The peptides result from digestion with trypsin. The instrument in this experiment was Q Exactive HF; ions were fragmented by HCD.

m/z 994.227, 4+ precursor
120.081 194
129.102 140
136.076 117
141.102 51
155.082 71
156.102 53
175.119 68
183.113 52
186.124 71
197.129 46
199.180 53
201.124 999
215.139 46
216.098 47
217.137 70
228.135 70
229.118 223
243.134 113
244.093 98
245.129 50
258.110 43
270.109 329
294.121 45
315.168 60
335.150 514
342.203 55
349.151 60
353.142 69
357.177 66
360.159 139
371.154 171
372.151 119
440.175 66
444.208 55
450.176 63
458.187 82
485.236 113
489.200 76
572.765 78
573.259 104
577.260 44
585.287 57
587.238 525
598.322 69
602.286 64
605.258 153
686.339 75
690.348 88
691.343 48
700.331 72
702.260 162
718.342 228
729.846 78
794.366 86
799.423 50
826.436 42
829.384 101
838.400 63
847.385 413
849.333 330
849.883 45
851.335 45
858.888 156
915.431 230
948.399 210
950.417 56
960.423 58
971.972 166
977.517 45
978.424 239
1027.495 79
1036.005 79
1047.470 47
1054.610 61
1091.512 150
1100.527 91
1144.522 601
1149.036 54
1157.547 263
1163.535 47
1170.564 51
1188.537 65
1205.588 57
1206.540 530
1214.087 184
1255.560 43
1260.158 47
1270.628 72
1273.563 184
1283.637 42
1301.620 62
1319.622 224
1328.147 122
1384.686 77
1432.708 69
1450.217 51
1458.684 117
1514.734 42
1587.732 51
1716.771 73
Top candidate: DIPGDTSFLEMLDILNEQLIEEGKEPVVFDHDC(+57.02)R [99%]
Modifications: carbamidomethylation on C33
Theoretical neutral mass: 3972.8761 Da
Cleavages seen: 25 of 33
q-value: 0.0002
Precursor neutral mass: 3972.879 Da
Residues the ladder does not order: D1-I2, P3-L9, G23-K24
Assignments: [(120.081, "immonium F"), (155.082, "internal PG"), (175.119, "y1"), (186.124, "internal GK"), (197.129, "internal PV"), (201.124, "a2"), (215.139, "internal LE-CO"), (216.098, "internal NE-CO"), (228.135, "internal LN"), (229.118, "b2"), (243.134, "internal LE"), (244.093, "internal NE"), (258.110, "internal EQ"), (270.109, "internal PGD"), (294.121, "y4++"), (315.168, "internal EGK"), (335.150, "y2"), (342.203, "internal LDI"), (357.177, "internal LNE"), (360.159, "internal MLD"), (371.154, "internal PGDT"), (372.151, "internal NEQ"), (444.208, "internal EEGK"), (450.176, "y3"), (458.187, "internal PGDTS"), (485.236, "internal LNEQ"), (489.200, "internal EMLD"), (572.765, "y9++"), (587.238, "y4"), (605.258, "internal PGDTSF"), (702.260, "y5"), (729.846, "y12++"), (794.366, "y13++"), (849.333, "y6"), (849.883, "y14-H2O++"), (858.888, "y14++"), (915.431, "y15++"), (948.399, "y7"), (971.972, "y16++"), (1027.495, "y17-NH3++"), (1036.005, "y17++"), (1047.470, "y8"), (1091.512, "y18-H2O++"), (1100.527, "y18++"), (1144.522, "y9"), (1149.036, "y19-NH3++"), (1157.547, "y19++"), (1188.537, "b11-H2O"), (1206.540, "b11"), (1214.087, "y20++"), (1255.560, "y10-H2O"), (1270.628, "y21++"), (1273.563, "y10"), (1301.620, "b12-H2O"), (1319.622, "b12"), (1328.147, "y22++"), (1384.686, "y23++"), (1450.217, "y24++"), (1458.684, "y12"), (1514.734, "y25++"), (1587.732, "y13"), (1716.771, "y14")]